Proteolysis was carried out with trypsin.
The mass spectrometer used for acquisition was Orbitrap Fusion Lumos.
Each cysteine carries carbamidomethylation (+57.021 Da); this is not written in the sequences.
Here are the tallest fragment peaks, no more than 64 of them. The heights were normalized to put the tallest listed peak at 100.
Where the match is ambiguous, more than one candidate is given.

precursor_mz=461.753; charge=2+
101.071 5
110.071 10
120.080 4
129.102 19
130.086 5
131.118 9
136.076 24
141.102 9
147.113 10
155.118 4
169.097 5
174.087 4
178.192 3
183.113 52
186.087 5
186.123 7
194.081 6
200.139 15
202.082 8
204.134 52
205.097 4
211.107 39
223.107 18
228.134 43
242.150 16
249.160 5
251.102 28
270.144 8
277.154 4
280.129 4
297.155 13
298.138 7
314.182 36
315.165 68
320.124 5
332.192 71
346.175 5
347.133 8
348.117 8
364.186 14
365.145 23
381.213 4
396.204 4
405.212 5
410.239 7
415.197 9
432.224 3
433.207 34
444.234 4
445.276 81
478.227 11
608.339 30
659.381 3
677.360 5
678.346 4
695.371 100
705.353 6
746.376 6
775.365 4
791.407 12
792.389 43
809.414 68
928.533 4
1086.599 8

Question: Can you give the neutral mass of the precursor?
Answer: 921.491 Da, calculated as (m/z − 1.00728) × 2.

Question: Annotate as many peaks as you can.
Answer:
147.113 y1
204.134 y2
332.192 y3
445.276 y4
608.339 y5
695.371 y6
809.414 y7
405.212 y7++
228.134 b2
315.165 b3
478.227 b4
129.102 y1-H2O
130.086 y1-NH3
186.123 y2-H2O
314.182 y3-H2O
677.360 y6-H2O
678.346 y6-NH3
791.407 y7-H2O
792.389 y7-NH3
396.204 y7-H2O++
211.107 b2-NH3
297.155 b3-H2O
298.138 b3-NH3
200.139 a2
174.087 int NS-CO
186.087 int QG
202.082 int NS
223.107 int SY-CO
242.150 int IQ
249.160 int YI-CO
251.102 int SY
277.154 int YI
346.175 int SYI-H2O
347.133 int NSY-H2O
364.186 int SYI
365.145 int NSY
101.071 imm(Q)
136.076 imm(Y)

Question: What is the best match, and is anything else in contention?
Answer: LNSYIQGK
Estimated confidence: secure, 99%